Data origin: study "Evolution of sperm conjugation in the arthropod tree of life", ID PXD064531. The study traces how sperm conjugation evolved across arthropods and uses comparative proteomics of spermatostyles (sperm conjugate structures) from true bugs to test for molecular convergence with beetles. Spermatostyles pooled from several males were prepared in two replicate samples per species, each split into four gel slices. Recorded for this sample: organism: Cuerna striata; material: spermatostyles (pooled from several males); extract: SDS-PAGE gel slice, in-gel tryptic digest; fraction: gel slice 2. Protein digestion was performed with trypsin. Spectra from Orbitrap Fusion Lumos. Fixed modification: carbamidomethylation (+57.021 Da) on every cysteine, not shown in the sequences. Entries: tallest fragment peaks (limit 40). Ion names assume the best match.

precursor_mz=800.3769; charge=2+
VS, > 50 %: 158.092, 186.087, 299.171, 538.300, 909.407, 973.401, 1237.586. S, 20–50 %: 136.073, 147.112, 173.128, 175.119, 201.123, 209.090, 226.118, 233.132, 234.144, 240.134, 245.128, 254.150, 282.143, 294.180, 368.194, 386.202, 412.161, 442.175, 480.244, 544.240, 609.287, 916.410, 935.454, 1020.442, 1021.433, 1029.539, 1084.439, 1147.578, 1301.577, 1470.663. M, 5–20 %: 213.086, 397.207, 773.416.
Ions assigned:
136.07	imm(Y)
147.11	y1+
158.09	a2+
173.13	int LS-CO
186.09	b2+
201.12	int LS
234.14	y2+
282.14	b3-NH3+
299.17	b3+
368.19	b4-H2O+
386.20	b4+
397.21	y3+
480.24	y4-CH4SO+
544.24	y4+
609.29	y5-CH4SO+
909.41	y8-CH4SO+
973.40	y8+
1084.44	y9-NH3+
1237.59	y11-CH4SO+
1301.58	y11+
Best hit: NALSLQGGWEM[Oxidation]YSK
Probability: 99%
Lower-ranked matches: -
Precursor mass error: -0.4 ppm; Matched intensity: 60%; Bonds covered: 8 of 13; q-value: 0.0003; Neutral mass: 1598.739 Da